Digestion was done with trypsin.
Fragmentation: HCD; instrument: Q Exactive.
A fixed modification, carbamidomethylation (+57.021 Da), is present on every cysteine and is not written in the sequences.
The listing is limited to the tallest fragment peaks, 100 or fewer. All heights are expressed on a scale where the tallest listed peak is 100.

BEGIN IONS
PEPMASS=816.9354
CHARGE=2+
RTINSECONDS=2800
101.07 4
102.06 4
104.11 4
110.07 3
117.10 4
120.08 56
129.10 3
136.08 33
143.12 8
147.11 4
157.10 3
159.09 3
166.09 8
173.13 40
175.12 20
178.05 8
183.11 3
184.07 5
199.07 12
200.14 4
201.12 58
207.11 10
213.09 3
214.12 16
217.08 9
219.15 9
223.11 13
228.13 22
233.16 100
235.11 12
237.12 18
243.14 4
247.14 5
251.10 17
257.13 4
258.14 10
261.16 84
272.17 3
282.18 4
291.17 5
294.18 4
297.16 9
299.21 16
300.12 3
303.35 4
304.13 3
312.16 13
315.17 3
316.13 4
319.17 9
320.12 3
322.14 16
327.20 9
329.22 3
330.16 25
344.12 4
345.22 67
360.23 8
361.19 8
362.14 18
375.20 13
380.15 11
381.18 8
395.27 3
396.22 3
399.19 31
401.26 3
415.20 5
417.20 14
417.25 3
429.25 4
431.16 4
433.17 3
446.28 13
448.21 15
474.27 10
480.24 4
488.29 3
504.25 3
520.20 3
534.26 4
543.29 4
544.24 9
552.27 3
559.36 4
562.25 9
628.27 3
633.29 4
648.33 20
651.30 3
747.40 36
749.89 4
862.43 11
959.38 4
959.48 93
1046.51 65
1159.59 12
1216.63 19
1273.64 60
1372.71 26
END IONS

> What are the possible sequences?
IFVGGLSPDVSTDGLR (99%)

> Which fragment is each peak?
imm(F) 120.08, int. VG-CO 129.10, int. VG 157.10, int. LS-CO 173.13, y1 175.12, int. LS-H2O 183.11, int. TD-H2O 199.07, int. LS 201.12, int. PD 213.09, int. VGG 214.12, int. TD 217.08, int. FV-CO 219.15, int. GGL 228.13, a2 233.16, int. FV 247.14, int. GLS 258.14, b2 261.16, int. SPD 300.12, int. PDV 312.16, int. GGLS 315.17, int. VGGL 327.20, y3 345.22, b3 360.23, int. FVGG 361.19, int. SPDV 399.19, b4 417.25, a5 446.28, b5 474.27, y9^2 480.24, y5-H2O 543.29, y6 648.33, y7 747.40, y8 862.43, y9 959.48, y10 1046.51, y11 1159.59, y12 1216.63, y13 1273.64, y14 1372.71

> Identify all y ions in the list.
y1, y3, y6, y7, y8, y9, y10, y11, y12, y13 and y14.

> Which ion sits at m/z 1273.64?
m/z 1273.64: y13, the last 13 residues (GGLSPDVSTDGLR), charge 1+.